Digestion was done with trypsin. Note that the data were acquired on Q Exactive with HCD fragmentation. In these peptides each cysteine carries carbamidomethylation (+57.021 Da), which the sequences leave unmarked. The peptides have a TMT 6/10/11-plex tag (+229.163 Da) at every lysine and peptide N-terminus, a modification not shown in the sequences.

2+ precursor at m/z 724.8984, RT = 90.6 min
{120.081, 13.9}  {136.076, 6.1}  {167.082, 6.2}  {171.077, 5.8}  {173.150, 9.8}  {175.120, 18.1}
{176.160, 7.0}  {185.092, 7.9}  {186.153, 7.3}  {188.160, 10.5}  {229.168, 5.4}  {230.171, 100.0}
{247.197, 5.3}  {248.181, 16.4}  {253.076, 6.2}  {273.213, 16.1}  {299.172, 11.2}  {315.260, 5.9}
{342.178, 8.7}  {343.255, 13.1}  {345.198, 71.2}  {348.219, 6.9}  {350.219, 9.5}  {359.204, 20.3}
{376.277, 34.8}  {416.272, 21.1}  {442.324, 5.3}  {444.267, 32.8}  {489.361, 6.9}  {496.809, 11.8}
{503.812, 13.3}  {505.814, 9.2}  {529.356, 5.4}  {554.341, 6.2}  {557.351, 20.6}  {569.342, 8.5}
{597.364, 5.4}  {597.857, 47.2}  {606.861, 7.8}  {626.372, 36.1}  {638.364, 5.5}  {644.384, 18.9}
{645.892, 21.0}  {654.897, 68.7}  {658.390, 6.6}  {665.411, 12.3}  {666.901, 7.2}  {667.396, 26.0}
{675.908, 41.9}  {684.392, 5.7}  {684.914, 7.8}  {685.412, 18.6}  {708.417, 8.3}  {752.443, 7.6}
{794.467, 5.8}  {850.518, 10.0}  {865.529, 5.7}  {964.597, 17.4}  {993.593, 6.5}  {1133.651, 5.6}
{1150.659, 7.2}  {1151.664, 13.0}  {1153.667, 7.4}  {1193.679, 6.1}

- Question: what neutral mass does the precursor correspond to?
  Computed: 1447.782 Da. Method: (m/z − 1.00728) × 2.

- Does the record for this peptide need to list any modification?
  Yes. Modification list: phosphorylation on S4.

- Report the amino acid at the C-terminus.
  R = arginine.

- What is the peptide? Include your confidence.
  DVLS[Phospho]PLRPSR, 95%

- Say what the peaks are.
  y1	175.120
tag ion	230.171
y3-NH3	342.178
b1	345.198
y3	359.204
a2	416.272
b2	444.267
b7-H3PO4++	496.809
y9-H3PO4++	503.812
a3	529.356
b3	557.351
b4-H3PO4	626.372
precursor-H3PO4++	675.908
y6-NH3	708.417
y7-H3PO4	794.467

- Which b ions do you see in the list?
  b1, b2 and b3.

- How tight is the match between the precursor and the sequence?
  Theory gives m/z 724.8948; the error is then +4.9 ppm.